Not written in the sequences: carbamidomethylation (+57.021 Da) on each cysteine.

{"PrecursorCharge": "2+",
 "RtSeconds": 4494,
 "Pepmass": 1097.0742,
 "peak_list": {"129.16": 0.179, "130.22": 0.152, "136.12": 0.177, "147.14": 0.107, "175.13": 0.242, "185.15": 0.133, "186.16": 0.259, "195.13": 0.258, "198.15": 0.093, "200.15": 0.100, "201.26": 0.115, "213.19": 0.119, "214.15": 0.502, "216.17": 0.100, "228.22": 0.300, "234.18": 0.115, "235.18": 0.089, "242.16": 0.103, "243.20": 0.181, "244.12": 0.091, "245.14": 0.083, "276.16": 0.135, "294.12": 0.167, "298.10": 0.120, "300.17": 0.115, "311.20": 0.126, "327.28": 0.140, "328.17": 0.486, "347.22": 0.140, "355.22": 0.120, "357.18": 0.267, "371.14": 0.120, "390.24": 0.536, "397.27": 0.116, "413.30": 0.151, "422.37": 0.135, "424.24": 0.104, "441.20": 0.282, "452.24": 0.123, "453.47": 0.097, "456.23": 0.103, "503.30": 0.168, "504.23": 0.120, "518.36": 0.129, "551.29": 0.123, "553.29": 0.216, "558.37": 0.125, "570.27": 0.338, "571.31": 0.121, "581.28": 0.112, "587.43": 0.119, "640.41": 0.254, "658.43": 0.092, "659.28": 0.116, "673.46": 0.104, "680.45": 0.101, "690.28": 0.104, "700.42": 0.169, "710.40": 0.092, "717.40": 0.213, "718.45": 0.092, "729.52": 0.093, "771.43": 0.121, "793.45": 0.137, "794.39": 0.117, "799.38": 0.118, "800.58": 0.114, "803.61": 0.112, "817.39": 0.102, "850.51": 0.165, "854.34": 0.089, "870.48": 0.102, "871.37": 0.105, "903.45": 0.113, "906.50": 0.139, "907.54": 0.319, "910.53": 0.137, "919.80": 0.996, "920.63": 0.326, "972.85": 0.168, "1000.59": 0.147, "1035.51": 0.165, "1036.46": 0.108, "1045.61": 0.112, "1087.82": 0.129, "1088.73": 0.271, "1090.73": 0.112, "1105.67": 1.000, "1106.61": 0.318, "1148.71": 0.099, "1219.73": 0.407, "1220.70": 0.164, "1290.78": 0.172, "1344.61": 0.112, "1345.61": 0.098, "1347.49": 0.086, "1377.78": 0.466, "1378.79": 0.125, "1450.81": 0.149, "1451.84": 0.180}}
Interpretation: NVNLEFVSANPTGPIHIGGTR, probability 0.99
Elemental formula: C96H153N29O30
Theoretical neutral mass: 2192.1338 Da
Precursor error: +0.0 ppm
Explained intensity: 44%
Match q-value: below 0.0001
Order taken from the database: N1-V2, P11-T12, P14-I15
Annotation:
m/z 1105.67: y11
m/z 390.24: y4
m/z 214.15: b2
m/z 328.17: b3
m/z 1377.78: y14
m/z 1219.73: y12
m/z 570.27: b5
m/z 907.54: y9
m/z 1106.61: y11 M+1
m/z 441.20: b4
m/z 186.16: a2
m/z 640.41: y6
m/z 175.13: y1
m/z 553.29: b5-NH3
m/z 717.40: b6
m/z 1290.78: y13
m/z 700.42: b6-NH3
m/z 503.30: y5
m/z 850.51: y8
m/z 1220.70: y12 M+1
m/z 413.30: a4
m/z 276.16: y2
m/z 311.20: b3-NH3
m/z 1378.79: y14 M+1
m/z 571.31: b5 M+1
m/z 799.38: b7-NH3
m/z 300.17: a3
m/z 903.45: b8
m/z 424.24: b4-NH3
m/z 718.45: b6 M+1

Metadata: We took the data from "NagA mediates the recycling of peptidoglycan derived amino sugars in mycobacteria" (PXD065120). The sample was taken from Mycolicibacterium smegmatis. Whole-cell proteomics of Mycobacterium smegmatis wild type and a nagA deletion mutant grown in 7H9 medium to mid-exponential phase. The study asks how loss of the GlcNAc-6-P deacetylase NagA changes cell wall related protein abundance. Experimental condition: material: whole cells; medium: Middlebrook 7H9; time: mid-exponential phase (OD600 0.8); genotype: wild type. The protease here was trypsin. The instrument was Orbitrap Fusion. MS2 resolution: low (0.5 m/z tolerance).